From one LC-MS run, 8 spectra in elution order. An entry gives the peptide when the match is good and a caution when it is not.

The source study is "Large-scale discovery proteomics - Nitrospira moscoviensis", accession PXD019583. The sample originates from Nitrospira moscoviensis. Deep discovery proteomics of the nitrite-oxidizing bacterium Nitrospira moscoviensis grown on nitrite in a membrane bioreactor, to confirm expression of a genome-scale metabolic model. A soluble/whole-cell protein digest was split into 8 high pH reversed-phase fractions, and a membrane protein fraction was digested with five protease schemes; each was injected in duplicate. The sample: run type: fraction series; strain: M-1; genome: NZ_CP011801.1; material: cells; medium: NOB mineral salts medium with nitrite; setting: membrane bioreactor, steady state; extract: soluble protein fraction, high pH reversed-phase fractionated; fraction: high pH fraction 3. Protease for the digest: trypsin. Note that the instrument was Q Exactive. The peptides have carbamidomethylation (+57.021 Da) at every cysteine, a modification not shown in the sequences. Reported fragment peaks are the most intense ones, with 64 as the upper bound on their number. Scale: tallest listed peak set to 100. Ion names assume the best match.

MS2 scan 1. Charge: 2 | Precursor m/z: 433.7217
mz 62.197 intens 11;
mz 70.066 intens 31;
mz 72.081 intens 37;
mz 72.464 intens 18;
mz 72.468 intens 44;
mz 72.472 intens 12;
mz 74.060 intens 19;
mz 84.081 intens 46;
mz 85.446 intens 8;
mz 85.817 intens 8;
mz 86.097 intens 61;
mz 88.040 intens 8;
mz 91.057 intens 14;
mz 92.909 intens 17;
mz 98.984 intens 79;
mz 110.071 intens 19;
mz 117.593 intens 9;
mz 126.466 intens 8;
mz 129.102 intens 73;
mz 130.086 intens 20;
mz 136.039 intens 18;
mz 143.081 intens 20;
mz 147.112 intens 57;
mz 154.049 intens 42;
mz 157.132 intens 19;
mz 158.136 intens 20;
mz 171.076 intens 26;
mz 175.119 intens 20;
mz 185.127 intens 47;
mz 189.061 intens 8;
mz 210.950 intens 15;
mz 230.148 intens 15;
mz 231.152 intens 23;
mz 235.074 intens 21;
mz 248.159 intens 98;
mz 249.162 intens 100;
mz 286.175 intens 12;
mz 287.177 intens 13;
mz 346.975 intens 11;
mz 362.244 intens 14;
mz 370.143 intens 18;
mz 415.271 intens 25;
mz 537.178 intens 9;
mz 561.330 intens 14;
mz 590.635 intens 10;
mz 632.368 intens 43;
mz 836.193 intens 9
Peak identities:
74.060 → immonium T
86.097 → immonium L/I
171.076 → b(2)-CH4SO
175.119 → y(1)
235.074 → b(2)
561.330 → y(5)
632.368 → y(6)
Suggested sequence: SM(ox)ATATLR, strong, 90%
Organism: Nitrospira moscoviensis
Precursor neutral mass: 865.429 Da
Order not fixed by the main ion series: S1-M2, T4-L7

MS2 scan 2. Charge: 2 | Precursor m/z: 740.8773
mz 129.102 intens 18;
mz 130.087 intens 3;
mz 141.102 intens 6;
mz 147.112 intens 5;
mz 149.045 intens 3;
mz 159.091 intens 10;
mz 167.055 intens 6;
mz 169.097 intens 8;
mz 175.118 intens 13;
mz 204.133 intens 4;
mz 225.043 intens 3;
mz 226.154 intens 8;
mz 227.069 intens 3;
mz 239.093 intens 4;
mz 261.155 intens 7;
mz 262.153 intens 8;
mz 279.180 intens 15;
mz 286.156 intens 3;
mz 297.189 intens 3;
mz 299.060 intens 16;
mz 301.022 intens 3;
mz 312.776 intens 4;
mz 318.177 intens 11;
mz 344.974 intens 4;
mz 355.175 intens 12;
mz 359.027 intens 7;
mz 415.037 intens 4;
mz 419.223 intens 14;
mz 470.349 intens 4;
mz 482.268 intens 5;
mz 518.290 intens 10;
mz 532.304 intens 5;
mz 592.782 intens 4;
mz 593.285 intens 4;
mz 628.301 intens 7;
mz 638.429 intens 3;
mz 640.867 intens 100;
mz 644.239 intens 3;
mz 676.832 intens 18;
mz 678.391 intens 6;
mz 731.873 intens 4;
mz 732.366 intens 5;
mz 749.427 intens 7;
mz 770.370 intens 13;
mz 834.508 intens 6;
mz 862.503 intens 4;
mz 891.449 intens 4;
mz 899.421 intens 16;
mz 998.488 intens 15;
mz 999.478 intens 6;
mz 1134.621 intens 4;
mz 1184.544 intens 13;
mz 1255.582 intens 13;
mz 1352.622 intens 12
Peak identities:
159.091 → immonium W
175.118 → y(1)
226.154 → b(2)
279.180 → b(3)-H2O
286.156 → y(2)-H2O
297.189 → b(3)
355.175 → internal PAW
518.290 → y(4)
592.782 → y(9) 2+
593.285 → y(9) 2+ M+1
628.301 → y(10) 2+
676.832 → y(11) 2+
731.873 → parent-H2O 2+
732.366 → parent-NH3 2+
770.370 → y(6)
899.421 → y(7)
998.488 → y(8)
1184.544 → y(9)
1255.582 → y(10)
Suggested sequence: KPAWVEHDLTER, very strong, 99%
Organism: Nitrospira moscoviensis
Precursor neutral mass: 1479.740 Da
Order not fixed by the main ion series: H7-D8, L9-E11

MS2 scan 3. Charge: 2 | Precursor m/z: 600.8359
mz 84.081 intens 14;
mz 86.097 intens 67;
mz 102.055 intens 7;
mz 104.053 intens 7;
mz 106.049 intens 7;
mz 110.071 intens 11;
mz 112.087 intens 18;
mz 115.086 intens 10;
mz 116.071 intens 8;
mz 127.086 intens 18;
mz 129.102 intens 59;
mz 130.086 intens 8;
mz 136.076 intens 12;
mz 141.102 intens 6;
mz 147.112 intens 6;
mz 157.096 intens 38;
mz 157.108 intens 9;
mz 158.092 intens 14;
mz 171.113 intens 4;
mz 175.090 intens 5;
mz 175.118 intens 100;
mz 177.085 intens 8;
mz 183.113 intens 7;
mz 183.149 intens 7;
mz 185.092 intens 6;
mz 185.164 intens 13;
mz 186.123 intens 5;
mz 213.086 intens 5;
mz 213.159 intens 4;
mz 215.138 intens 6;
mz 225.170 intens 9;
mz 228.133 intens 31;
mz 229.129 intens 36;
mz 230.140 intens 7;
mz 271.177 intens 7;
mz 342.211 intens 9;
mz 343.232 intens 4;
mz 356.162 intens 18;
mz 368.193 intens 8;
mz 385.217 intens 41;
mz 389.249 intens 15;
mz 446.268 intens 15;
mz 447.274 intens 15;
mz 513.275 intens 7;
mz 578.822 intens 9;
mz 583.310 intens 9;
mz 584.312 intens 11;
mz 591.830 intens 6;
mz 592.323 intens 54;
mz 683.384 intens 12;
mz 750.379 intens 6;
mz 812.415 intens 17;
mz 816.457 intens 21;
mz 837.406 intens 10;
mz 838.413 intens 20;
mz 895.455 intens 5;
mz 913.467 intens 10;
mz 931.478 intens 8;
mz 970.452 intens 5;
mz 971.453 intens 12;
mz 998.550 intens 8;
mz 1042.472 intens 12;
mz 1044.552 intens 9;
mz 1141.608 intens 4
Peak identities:
86.097 → immonium L/I
102.055 → immonium E
112.087 → immonium R-NH3
157.108 → y(1)-H2O
158.092 → y(1)-NH3
171.113 → internal AV
175.118 → y(1)
215.138 → internal TL
271.177 → y(2)-NH3
368.193 → b(3)-NH3
385.217 → b(3)
389.249 → y(3)
513.275 → b(4)
584.312 → b(5)
591.830 → parent-H2O 2+
592.323 → parent-NH3 2+
683.384 → b(6)
812.415 → b(7)
816.457 → y(7)
895.455 → b(8)-H2O
913.467 → b(8)
931.478 → y(8)
Suggested sequence: RIDQAVETLR, very strong, 99%
Organism: Nitrospira moscoviensis
Precursor neutral mass: 1199.657 Da
Order not fixed by the main ion series: R1-I2

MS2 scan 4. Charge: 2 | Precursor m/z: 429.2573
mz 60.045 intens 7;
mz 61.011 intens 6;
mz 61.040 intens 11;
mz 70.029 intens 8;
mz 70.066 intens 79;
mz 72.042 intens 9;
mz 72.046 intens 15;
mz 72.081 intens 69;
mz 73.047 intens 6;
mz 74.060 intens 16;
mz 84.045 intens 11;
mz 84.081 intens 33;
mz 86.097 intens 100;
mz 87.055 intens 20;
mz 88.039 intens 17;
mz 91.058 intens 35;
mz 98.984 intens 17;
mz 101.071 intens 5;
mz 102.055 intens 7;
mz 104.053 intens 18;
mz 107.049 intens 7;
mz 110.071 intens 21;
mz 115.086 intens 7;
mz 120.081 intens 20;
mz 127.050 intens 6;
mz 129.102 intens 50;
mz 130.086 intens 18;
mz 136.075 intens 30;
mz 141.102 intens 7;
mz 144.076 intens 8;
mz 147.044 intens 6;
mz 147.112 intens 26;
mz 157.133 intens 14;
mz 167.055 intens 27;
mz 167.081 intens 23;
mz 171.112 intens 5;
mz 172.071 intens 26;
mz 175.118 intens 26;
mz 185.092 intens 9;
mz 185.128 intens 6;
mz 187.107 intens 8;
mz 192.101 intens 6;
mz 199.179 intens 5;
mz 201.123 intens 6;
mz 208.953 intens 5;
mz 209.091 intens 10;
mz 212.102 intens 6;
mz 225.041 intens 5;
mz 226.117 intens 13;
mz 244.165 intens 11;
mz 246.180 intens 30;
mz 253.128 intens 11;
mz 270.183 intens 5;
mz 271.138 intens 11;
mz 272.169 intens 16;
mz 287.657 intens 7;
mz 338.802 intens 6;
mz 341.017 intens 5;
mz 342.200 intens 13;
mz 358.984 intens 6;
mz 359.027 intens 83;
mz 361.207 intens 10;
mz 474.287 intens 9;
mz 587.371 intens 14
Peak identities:
72.081 → immonium V
84.081 → immonium K-NH3
86.097 → immonium L/I
87.055 → a(1)
88.039 → immonium D
129.102 → y(1)-H2O
130.086 → y(1)-NH3
144.076 → a(2)
147.112 → y(1)
172.071 → b(2)
246.180 → y(2)
253.128 → b(3)-H2O
271.138 → b(3)
342.200 → internal LID
361.207 → y(3)
474.287 → y(4)
587.371 → y(5)
Suggested sequence: NGVLIDVK, very strong, 99%
Organism: Nitrospira moscoviensis
Precursor neutral mass: 856.500 Da
Order not fixed by the main ion series: N1-G2

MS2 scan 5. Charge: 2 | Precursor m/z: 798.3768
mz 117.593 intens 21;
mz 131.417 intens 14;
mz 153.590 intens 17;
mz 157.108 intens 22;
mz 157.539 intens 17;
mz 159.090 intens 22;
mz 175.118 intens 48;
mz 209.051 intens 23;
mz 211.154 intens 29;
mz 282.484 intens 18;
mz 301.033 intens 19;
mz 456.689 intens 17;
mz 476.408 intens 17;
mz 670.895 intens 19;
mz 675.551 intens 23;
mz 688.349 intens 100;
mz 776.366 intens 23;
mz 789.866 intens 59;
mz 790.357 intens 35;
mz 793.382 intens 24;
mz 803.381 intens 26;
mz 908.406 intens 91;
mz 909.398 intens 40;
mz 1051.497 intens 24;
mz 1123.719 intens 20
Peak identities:
157.108 → y(1)-H2O
159.090 → immonium W
175.118 → y(1)
688.349 → y(6)
789.866 → parent-NH3 2+
793.382 → b(7)
803.381 → y(7)
908.406 → b(8)
Suggested sequence: RVGYTTDDWQAGAR, weak, 60%
Precursor neutral mass: 1594.739 Da

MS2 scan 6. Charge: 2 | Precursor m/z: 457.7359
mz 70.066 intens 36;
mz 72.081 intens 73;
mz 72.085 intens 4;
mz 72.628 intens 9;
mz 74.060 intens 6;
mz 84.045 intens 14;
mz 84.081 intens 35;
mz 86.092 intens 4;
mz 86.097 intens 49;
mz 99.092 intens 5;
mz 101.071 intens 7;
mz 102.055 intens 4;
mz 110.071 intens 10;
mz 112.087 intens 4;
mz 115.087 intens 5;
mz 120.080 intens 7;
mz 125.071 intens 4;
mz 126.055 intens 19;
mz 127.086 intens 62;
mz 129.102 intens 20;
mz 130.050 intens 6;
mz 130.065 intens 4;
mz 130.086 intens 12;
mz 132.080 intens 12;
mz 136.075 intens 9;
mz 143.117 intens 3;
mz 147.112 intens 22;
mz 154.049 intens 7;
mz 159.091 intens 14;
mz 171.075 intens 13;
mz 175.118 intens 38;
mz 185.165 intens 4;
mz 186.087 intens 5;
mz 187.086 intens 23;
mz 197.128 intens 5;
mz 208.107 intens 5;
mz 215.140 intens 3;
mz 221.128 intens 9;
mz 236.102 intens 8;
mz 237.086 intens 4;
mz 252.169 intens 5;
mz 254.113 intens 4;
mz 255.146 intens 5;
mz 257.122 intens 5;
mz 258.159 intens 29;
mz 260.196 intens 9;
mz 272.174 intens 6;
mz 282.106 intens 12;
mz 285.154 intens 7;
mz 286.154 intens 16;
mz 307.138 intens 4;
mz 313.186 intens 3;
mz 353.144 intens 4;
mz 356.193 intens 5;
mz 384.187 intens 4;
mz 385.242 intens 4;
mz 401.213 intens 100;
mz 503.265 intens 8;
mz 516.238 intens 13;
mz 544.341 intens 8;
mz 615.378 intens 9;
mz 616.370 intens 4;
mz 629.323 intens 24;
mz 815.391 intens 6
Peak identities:
70.066 → immonium P
72.081 → immonium V
84.045 → immonium E-H2O
86.097 → immonium L/I
102.055 → immonium E
112.087 → immonium R-NH3
159.091 → immonium W
175.118 → y(1)
258.159 → a(2)
286.154 → b(2)
384.187 → y(3)-NH3
401.213 → y(3)
516.238 → y(4)
629.323 → y(5)
Suggested sequence: VWIDPER, strong, 90%
Organism: Nitrospira moscoviensis
Precursor neutral mass: 913.457 Da
Order not fixed by the main ion series: V1-W2, P5-E6

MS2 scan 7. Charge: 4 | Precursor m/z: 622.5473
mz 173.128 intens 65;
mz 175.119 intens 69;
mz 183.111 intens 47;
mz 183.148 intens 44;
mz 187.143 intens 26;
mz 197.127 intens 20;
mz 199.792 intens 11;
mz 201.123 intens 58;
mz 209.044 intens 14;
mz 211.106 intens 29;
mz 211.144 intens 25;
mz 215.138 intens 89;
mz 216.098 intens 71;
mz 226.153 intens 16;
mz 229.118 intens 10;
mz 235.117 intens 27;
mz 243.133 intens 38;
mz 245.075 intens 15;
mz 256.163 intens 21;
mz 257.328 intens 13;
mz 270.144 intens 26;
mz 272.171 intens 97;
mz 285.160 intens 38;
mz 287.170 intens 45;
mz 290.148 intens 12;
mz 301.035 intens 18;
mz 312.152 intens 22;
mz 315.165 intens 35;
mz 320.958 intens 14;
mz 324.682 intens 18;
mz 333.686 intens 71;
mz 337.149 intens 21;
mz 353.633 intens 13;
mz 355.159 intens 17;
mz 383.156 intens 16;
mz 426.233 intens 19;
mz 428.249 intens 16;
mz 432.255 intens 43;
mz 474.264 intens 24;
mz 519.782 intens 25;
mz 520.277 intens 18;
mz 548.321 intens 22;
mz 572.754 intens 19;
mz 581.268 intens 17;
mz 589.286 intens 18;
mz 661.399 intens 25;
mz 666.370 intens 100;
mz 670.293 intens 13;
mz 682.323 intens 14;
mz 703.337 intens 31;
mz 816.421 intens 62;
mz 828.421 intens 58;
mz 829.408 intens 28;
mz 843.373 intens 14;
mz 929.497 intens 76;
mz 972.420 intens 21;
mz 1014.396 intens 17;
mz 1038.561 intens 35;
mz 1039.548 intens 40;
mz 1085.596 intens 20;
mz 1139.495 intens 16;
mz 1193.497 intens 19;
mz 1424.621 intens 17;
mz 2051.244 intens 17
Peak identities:
175.119 → y(1)
215.138 → a(2)
243.133 → b(2)
285.160 → y(5) 2+
312.152 → b(3)-H2O
324.682 → y(6)-H2O 2+
333.686 → y(6) 2+
432.255 → y(4)
666.370 → y(6)
682.323 → y(19) 3+
1139.495 → y(10)
1424.621 → y(13)
Suggested sequence: LESLADPSHIGDIDENDPHSVAR, strong, 90%
Organism: Nitrospira moscoviensis
Precursor neutral mass: 2486.160 Da
Order not fixed by the main ion series: L1-E2, S3-L4, A5-I10, G11-I13, D14-D17, S20-A22

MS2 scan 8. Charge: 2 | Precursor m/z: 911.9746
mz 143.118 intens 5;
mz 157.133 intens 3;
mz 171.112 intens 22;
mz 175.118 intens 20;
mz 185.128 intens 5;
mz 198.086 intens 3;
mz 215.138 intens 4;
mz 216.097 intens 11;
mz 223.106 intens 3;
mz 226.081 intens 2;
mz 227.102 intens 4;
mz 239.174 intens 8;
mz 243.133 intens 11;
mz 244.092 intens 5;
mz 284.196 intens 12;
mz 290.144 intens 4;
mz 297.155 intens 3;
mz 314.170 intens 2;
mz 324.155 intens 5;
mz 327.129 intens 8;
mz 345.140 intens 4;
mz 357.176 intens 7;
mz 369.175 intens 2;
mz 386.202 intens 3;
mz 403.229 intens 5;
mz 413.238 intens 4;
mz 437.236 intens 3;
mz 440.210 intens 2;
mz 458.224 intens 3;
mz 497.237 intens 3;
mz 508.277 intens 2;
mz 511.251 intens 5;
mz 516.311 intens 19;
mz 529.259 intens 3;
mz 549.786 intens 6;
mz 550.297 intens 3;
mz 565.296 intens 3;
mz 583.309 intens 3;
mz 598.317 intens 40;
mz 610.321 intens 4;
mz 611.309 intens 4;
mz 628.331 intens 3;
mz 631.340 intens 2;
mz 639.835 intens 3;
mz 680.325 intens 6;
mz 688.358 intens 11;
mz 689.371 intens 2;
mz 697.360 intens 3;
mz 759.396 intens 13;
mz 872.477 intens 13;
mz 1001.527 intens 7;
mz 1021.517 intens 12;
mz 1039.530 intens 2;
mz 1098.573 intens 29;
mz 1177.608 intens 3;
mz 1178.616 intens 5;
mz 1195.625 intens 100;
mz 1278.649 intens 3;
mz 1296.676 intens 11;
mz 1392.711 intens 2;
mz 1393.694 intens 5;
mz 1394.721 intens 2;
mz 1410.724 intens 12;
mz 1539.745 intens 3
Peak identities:
143.118 → a(2)
157.133 → internal AL-CO
171.112 → b(2)
175.118 → y(1)
185.128 → internal AL
198.086 → internal NT-H2O
215.138 → internal LE-CO
216.097 → internal NT
226.081 → internal EN-H2O
227.102 → internal PE
243.133 → internal LE
244.092 → internal EN
284.196 → b(3)
290.144 → y(2)
314.170 → internal ALE
324.155 → internal PPE
327.129 → internal ENT-H2O
345.140 → internal ENT
357.176 → internal LEN
386.202 → y(3)-NH3
403.229 → y(3)
413.238 → b(4)
437.236 → internal PPEL
458.224 → internal LENT
508.277 → internal PPELA
516.311 → y(4)
549.786 → y(10) 2+
565.296 → internal PPELAG
598.317 → y(11) 2+
610.321 → b(6)-H2O
628.331 → b(6)
631.340 → y(5)
639.835 → y(12)-H2O 2+
688.358 → y(6)
759.396 → y(7)
872.477 → y(8)
1001.527 → y(9)
1098.573 → y(10)
1177.608 → y(11)-H2O
1178.616 → y(11)-H2O M+1
1195.625 → y(11)
1296.676 → y(12)
1392.711 → y(13)-H2O
1393.694 → y(13)-NH3
1410.724 → y(13)
1539.745 → y(14)
Suggested sequence: VALENTPPELAGDIIDR, very strong, 99%
Organism: Nitrospira moscoviensis
Precursor neutral mass: 1821.935 Da
Order not fixed by the main ion series: V1-A2